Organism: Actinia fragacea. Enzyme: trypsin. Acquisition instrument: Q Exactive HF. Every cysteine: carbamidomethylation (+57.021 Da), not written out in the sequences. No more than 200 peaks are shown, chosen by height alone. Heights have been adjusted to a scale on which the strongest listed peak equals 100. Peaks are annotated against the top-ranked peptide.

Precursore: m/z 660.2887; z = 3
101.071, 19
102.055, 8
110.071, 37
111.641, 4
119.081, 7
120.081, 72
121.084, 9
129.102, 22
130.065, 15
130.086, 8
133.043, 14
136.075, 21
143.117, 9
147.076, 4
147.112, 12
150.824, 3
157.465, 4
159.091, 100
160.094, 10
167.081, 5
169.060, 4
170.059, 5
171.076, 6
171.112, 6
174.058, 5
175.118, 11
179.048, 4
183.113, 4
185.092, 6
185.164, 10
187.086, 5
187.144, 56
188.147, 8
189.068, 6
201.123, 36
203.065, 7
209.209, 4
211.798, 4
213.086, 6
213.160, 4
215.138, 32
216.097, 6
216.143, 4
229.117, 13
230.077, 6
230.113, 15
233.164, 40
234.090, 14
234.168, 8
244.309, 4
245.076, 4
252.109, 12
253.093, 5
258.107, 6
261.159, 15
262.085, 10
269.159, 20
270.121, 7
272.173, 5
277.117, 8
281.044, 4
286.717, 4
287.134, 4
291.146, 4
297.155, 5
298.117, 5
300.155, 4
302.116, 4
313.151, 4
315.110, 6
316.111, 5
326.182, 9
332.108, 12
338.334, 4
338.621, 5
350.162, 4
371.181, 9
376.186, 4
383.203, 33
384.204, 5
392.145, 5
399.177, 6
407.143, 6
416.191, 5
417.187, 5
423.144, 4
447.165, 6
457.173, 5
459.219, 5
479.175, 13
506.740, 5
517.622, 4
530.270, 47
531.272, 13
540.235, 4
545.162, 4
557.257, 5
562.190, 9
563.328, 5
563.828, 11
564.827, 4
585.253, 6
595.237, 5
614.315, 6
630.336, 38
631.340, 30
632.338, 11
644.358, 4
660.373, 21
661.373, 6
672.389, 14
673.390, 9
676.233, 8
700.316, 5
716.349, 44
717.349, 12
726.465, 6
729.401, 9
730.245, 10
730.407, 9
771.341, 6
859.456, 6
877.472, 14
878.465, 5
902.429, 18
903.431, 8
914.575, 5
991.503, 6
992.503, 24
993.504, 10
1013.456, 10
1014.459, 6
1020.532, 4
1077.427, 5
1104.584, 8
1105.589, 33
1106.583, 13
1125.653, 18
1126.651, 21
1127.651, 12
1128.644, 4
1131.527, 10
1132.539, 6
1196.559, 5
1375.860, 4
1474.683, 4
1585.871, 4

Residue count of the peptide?
It contains 17 residues.

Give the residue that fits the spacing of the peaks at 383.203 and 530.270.
The peaks are 147.067 apart, matching phenylalanine (F) with residue mass 147.068.

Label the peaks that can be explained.
ion	m/z
y2	269.159
y3	326.182
y4	383.203
y5	530.270
y6	716.349
y7	902.429
y9	1131.527
b2	262.085
b4	447.165
b5	562.190
b6	676.233
b10	1077.427
y8-NH3	1013.456
b3-H2O	315.110
b5-NH3	545.162
b7-NH3	730.245
a1	133.043
a2	234.090
int GGH	252.109
int TAN	287.134
int FGGH	399.177
int TQW	416.191
imm Q	101.071
imm H	110.071
imm F	120.081
imm W	159.091
imm F M+1	121.084
imm W M+1	160.094
y4 M+1	384.204
y5 M+1	531.272
y6 M+1	717.349
y7 M+1	903.431
y8-NH3 M+1	1014.459
y9 M+1	1132.539

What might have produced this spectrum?
CTANDNATTQWWFGGHL
Estimated probability: 99%